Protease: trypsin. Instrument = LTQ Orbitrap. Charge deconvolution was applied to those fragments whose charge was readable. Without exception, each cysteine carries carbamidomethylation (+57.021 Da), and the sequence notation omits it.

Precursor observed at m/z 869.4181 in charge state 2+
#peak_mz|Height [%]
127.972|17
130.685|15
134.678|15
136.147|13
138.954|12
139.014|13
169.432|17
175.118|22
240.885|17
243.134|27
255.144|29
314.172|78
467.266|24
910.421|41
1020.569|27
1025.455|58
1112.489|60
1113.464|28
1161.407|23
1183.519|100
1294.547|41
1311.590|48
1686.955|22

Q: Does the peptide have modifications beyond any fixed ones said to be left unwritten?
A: Yes; deamidation on N8.

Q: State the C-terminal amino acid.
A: R = arginine.

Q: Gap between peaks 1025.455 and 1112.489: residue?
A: Observed difference: 87.034. Matching residue: serine (S). Residue mass: 87.032.

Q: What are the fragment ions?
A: 175.118 (y1), 910.421 (y8), 1025.455 (y9), 1112.489 (y10), 1183.519 (y11), 1311.590 (y12), 243.134 (b2), 314.172 (b3), 1294.547 (y12-NH3)

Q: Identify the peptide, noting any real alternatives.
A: {"ELAIQASN(+0.98)GIYSAEDR": 0.99}

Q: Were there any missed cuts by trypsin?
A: Count: 0.

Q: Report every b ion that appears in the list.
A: b2 and b3.

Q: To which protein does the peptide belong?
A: Flagellin (TDE_1475, Q73MN3), residues 92 to 107.

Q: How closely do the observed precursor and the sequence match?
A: Calculation gives m/z 869.4181, hence an error of 0.0 ppm.